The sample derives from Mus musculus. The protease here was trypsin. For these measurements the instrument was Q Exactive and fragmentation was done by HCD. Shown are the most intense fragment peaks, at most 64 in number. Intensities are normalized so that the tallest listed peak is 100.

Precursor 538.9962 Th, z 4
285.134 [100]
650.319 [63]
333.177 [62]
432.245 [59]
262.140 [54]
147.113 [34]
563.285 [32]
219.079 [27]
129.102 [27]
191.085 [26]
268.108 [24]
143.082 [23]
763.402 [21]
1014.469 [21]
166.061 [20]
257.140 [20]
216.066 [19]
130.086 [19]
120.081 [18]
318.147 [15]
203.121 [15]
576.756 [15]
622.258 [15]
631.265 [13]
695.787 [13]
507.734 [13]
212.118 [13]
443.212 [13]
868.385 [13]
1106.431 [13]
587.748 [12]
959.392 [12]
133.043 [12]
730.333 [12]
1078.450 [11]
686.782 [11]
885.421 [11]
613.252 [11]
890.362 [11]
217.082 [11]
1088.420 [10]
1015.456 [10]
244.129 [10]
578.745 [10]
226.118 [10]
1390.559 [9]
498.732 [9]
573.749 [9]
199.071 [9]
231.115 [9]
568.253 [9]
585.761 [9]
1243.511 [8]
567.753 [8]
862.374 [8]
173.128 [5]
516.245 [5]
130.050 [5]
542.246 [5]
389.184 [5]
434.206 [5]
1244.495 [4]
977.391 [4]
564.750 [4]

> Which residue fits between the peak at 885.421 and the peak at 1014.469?
Observed 129.048, residue mass 129.043, matched to glutamate (E).

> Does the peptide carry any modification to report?
Yes. Modification(s): carbamidomethylation on C9.

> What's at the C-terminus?
Lysine (K).

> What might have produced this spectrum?
FHTVRDEEC(+57.02)SELSMVADK
Match confidence: confident, 99%

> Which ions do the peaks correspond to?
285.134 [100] b2
650.319 [63] y6
333.177 [62] y3
432.245 [59] y4
262.140 [54] y2
147.113 [34] y1
563.285 [32] y5
219.079 [27] internal SM
129.102 [27] y1-18
191.085 [26] internal SM-28
268.108 [24] unknown
143.082 [23] unknown
763.402 [21] y7
1014.469 [21] b8
166.061 [20] unknown
257.140 [20] a2
216.066 [19] unknown
130.086 [19] y1-17
120.081 [18] immonium F
318.147 [15] internal SMV
203.121 [15] internal MV-28
576.756 [15] unknown
622.258 [15] b10-18^2
631.265 [13] b10^2
695.787 [13] b11^2
507.734 [13] b8^2
212.118 [13] unknown
443.212 [13] b7^2
868.385 [13] unknown
1106.431 [13] unknown
587.748 [12] b9^2
959.392 [12] unknown
133.043 [12] immonium C(cam)
730.333 [12] unknown
1078.450 [11] unknown
686.782 [11] b11-18^2
885.421 [11] b7
613.252 [11] unknown
890.362 [11] unknown
217.082 [11] internal SE
1088.420 [10] unknown
1015.456 [10] unknown
244.129 [10] y2-18
578.745 [10] b9-18^2
226.118 [10] unknown
1390.559 [9] b11
498.732 [9] b8-18^2
573.749 [9] unknown
199.071 [9] internal SE-18
231.115 [9] internal MV
568.253 [9] unknown
585.761 [9] unknown
1243.511 [8] b10-18
567.753 [8] unknown
862.374 [8] unknown
173.128 [5] unknown
516.245 [5] unknown
130.050 [5] unknown
542.246 [5] unknown
389.184 [5] internal SMVA
434.206 [5] b7-18^2
1244.495 [4] b10-17
977.391 [4] unknown
564.750 [4] unknown

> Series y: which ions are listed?
y1, y2, y3, y4, y5, y6 and y7.

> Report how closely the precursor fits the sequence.
Calculated m/z: 538.9964; error: -0.4 ppm.

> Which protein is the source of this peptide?
Major urinary protein 11 (Mup11, P04938), residues 75 to 92; it is shared, with other genes numbering 10.